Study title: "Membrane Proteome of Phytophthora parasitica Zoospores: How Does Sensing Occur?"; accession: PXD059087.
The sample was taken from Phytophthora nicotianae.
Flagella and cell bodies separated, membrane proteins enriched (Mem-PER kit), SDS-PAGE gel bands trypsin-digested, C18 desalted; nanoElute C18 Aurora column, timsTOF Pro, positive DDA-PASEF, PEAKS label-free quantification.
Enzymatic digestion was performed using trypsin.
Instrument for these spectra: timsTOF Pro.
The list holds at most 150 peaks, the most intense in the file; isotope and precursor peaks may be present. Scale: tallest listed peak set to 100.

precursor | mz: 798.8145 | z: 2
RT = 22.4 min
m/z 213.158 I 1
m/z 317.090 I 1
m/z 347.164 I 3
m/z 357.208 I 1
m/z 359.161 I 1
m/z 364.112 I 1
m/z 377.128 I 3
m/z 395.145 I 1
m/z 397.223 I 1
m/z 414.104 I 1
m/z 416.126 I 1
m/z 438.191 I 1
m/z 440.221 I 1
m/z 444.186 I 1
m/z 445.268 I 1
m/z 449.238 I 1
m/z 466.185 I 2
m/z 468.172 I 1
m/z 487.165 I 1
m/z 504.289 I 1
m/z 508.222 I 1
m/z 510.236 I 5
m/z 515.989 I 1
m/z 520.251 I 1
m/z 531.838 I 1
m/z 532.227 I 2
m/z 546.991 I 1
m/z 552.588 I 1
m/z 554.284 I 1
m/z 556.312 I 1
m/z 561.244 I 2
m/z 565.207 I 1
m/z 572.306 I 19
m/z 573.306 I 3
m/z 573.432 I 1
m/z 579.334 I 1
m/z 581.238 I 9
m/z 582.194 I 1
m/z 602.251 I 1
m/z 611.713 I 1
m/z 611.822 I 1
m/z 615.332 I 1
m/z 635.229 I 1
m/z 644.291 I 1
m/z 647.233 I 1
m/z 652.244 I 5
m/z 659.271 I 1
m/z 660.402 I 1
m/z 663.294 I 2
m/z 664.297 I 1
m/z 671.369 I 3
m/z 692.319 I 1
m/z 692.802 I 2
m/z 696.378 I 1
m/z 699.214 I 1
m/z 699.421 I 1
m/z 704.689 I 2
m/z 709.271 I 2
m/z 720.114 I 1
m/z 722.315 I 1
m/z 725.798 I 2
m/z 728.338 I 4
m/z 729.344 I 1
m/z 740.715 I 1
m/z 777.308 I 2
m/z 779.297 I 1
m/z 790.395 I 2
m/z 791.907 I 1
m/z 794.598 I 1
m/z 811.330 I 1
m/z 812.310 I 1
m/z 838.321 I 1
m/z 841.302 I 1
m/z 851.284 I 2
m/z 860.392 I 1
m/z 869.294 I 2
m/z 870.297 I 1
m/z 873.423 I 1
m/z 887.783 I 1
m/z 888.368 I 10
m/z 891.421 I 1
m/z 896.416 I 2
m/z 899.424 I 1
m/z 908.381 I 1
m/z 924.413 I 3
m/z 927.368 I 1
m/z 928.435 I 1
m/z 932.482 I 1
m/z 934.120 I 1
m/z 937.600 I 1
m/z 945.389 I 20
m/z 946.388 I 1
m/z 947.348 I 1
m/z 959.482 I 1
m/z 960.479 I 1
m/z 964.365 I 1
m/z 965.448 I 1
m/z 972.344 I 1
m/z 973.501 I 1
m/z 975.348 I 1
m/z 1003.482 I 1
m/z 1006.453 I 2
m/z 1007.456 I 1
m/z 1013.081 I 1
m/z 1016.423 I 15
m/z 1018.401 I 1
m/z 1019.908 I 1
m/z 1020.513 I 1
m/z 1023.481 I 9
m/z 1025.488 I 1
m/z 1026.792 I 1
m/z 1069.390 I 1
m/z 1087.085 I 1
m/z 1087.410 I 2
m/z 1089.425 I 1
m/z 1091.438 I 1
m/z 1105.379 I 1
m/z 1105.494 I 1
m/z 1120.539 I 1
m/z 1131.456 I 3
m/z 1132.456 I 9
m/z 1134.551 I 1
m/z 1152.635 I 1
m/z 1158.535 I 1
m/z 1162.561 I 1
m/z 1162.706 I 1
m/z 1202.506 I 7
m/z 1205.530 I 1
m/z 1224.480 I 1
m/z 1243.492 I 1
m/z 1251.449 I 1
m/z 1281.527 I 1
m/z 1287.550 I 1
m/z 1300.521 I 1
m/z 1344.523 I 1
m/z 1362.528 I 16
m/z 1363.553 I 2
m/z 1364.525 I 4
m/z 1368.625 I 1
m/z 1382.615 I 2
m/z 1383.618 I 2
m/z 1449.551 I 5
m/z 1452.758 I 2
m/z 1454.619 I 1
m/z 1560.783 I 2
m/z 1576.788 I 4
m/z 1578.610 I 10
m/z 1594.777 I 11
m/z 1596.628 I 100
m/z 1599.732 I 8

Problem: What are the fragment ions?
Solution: 347.164 y3; 510.236 y4; 728.338 y6; 888.368 y7; 945.389 y8; 1016.423 y9; 1131.456 y10; 1202.506 y11; 1362.528 y12; 1449.551 y13; 395.145 b3; 466.185 b4; 652.244 b6; 709.271 b7; 869.294 b8; 1087.410 b10; 927.368 y8-H2O; 1344.523 y12-H2O; 377.128 b3-H2O; 851.284 b8-H2O; 1069.390 b10-H2O; 841.302 a8; 1596.628 parent; 729.344 y6+i; 870.297 b8+i; 946.388 y8+i

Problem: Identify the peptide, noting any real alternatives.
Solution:
1. FSC[+57.0215]ADAGC[+57.0215]FAYGDR, probability 99%

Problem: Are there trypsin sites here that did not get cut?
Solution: None were missed.

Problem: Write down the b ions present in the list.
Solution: b3, b4, b6, b7, b8 and b10.

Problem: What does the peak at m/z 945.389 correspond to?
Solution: The peak at m/z 945.389 is y8: the last 8 residues (GCFAYGDR), charge 1+.